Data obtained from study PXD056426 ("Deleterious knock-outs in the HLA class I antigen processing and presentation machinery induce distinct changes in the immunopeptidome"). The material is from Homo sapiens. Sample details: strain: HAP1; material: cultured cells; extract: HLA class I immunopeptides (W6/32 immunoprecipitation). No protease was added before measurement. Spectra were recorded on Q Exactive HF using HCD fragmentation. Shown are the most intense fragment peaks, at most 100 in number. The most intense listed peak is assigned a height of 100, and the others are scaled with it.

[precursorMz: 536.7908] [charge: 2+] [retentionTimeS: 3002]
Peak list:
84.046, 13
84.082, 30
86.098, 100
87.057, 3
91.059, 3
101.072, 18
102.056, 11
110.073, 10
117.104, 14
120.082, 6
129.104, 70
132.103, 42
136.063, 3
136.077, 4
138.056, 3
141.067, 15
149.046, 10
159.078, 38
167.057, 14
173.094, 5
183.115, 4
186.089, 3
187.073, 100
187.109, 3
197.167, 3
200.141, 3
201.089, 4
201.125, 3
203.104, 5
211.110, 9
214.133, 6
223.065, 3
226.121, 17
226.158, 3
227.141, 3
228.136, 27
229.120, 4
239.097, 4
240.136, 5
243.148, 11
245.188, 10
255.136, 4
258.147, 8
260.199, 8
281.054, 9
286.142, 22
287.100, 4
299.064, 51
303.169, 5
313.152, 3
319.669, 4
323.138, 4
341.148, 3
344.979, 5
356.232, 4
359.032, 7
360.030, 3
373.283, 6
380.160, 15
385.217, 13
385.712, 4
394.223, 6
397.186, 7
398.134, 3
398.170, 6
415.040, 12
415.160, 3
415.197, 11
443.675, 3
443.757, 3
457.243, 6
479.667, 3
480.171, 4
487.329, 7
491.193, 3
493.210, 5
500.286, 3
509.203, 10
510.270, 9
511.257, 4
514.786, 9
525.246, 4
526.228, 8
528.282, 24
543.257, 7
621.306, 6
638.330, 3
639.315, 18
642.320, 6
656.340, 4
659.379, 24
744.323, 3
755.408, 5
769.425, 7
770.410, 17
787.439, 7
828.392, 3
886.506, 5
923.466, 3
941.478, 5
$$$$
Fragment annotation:
132.103 → y1+ +L
245.188 → y2+ +L
373.283 → y3+ +K
487.329 → y4+ +N
659.379 → y6+ +GD
787.439 → y7+ +Q
394.223 → y7++
886.506 → y8+ +V
443.757 → y8++
187.073 → b2+ +GE
286.142 → b3+ +V
828.392 → b8+
941.478 → b9+ +L
769.425 → y7-H2O+
770.410 → y7-NH3+
385.217 → y7-H2O++
385.712 → y7-NH3++
923.466 → b9-H2O+
159.078 → a2+
258.147 → a3+
528.282 → parent-NH3++
186.089 → QG internal
200.141 → VQ-CO internal
201.125 → EV-CO internal
211.110 → EV-H2O internal
228.136 → VQ internal
229.120 → EV internal
243.148 → NK internal
287.100 → GDN internal
356.232 → NKL internal
415.160 → QGDN internal
415.197 → GDNK internal
84.046 → immonium E-H2O
84.082 → immonium K-NH3
86.098 → immonium L/I
87.057 → immonium N
101.072 → immonium Q
102.056 → immonium E
Potential peptides:
  GEVQGDNKLL (prob. 0.99)
Mods: none
Chemical formula: C45H77N13O17
Precursor mass error: +10.3 ppm
Share of listed intensity explained: 56%
Backbone bonds with an ion: 7 of 9
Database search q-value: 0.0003
Neutral mass: 1071.567 Da
Residues whose order the peaks leave open: G1-E2, G5-D6